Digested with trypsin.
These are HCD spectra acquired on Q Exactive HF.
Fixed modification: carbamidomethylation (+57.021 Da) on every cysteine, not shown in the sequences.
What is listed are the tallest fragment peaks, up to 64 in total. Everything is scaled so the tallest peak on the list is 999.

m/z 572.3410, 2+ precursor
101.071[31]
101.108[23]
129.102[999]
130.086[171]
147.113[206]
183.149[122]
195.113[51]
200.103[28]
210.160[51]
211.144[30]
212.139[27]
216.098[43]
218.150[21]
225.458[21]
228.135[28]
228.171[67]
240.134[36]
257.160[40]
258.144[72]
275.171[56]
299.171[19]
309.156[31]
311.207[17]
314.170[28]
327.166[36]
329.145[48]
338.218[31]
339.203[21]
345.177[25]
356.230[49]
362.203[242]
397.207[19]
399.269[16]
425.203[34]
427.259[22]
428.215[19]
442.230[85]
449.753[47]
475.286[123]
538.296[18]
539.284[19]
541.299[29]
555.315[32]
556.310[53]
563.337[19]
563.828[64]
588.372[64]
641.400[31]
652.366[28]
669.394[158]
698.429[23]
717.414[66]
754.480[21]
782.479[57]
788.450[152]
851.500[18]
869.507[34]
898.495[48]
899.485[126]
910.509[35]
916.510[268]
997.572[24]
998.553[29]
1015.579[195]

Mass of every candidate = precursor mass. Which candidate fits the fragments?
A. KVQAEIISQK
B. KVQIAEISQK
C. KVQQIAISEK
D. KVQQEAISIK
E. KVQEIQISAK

KVQAEIISQK, listed as A.

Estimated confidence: 99%
What each peak is:
101.071 → immonium Q
101.108 → a1+
129.102 → y1-H2O+
130.086 → y1-NH3+
147.113 → y1+
200.103 → int(QA)
210.160 → b2-H2O+
211.144 → b2-NH3+
216.098 → int(SQ)
228.135 → int(VQ)
228.171 → b2+
257.160 → y2-H2O+
258.144 → y2-NH3+
275.171 → y2+
299.171 → int(VQA)
314.170 → int(AEI)
329.145 → int(QAE)
338.218 → b3-H2O+
339.203 → b3-NH3+
345.177 → y3-NH3+
356.230 → b3+
362.203 → y3+
428.215 → int(VQAE)
442.230 → int(QAEI)
449.753 → y8-H2O++
475.286 → y4+
538.296 → b5-H2O+
539.284 → b5-NH3+
556.310 → b5+
563.337 → p-H2O++
563.828 → p-NH3++
588.372 → y5+
641.400 → a6+
652.366 → b6-NH3+
669.394 → b6+
717.414 → y6+
754.480 → a7+
782.479 → b7+
788.450 → y7+
851.500 → b8-H2O+
869.507 → b8+
898.495 → y8-H2O+
899.485 → y8-NH3+
916.510 → y8+
997.572 → b9+
998.553 → y9-NH3+
1015.579 → y9+